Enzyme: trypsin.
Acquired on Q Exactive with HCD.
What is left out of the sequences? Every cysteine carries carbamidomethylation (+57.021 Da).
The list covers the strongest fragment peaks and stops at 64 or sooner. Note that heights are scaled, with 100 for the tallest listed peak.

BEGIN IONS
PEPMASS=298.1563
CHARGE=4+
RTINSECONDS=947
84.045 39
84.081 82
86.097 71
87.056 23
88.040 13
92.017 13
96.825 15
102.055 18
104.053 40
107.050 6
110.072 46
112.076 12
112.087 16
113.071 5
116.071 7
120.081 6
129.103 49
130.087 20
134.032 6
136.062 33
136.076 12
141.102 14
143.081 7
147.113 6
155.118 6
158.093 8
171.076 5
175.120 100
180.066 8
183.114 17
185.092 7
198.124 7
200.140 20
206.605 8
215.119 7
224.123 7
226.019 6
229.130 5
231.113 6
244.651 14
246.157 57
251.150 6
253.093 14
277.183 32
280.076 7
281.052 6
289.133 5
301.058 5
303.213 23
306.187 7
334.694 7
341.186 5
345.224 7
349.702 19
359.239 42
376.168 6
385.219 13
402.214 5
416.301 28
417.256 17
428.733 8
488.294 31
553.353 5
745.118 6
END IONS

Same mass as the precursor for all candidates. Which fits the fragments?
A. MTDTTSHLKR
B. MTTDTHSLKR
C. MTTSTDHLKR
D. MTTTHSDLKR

It's C: MTTSTDHLKR. For the b and y ions, the match counts are 5 for A, 4 for B, 8 for C and 4 for D.

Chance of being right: 99%
Fragment ions: 84.081 -> K-17 immonium | 86.097 -> L/I immonium | 88.040 -> D immonium | 104.053 -> M immonium | 110.072 -> H immonium | 112.087 -> R-17 immonium | 158.093 -> y1-17 | 175.120 -> y1 | 200.140 -> y3-17(2+) | 277.183 -> y4(2+) | 303.213 -> y2 | 334.694 -> y5(2+) | 385.219 -> y6(2+) | 416.301 -> y3 | 428.733 -> y7(2+) | 553.353 -> y4